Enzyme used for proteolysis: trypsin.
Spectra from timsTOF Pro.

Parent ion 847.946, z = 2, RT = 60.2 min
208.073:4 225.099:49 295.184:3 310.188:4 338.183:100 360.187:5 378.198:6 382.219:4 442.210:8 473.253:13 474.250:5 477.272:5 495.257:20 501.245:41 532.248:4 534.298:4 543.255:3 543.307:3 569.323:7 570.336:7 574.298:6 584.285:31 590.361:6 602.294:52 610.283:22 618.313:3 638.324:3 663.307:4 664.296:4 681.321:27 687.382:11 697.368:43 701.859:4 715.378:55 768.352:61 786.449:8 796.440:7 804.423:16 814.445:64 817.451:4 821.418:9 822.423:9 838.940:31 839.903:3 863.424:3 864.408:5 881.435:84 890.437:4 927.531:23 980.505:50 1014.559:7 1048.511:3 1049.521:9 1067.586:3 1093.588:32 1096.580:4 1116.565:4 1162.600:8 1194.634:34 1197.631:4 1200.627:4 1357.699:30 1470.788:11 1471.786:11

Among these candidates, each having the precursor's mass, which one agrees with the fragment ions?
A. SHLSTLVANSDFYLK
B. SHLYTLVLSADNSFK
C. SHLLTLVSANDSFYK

B fits best. b and y ions matched: 6 for A, 21 for B and 5 for C.

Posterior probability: 99%
Assignments:
225.099 → b2+
310.188 → a3+
338.183 → b3+
473.253 → a4+
477.272 → int YTLV
495.257 → y4+
501.245 → b4+
534.298 → b10-H2O++
543.307 → b10++
574.298 → a5+
584.285 → b5-H2O+
602.294 → b5+
610.283 → y5+
663.307 → y6-H2O+
664.296 → y6-NH3+
681.321 → y6+
687.382 → a6+
697.368 → b6-H2O+
715.378 → b6+
768.352 → y7+
786.449 → a7+
796.440 → b7-H2O+
804.423 → y14++
814.445 → b7+
838.940 → p-H2O++
863.424 → y8-H2O+
864.408 → y8-NH3+
881.435 → y8+
927.531 → b8+
980.505 → y9+
1014.559 → b9+
1067.586 → b10-H2O+
1093.588 → y10+
1194.634 → y11+
1200.627 → b11+
1357.699 → y12+
1470.788 → y13+
1471.786 → y13+ M+1